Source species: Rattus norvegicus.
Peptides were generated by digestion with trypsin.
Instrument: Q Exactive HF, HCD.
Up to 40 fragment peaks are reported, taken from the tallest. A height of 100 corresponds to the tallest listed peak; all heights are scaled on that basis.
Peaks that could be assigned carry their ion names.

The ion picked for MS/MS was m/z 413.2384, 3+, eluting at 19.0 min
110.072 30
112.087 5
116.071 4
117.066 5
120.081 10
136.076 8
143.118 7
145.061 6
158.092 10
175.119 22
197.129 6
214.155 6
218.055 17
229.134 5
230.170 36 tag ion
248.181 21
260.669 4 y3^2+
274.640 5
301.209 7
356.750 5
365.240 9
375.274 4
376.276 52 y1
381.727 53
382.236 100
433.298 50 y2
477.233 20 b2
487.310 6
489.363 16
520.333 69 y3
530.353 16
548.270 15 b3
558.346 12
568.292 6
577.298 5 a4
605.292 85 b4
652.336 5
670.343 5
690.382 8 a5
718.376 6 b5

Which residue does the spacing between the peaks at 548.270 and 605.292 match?
Observed difference: 57.022. Matching residue: glycine (G). Residue mass: 57.021.

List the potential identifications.
(tmt)-SC(cam)AGISGK(tmt)
Estimated probability: 0.99
Alternative assignments: nothing close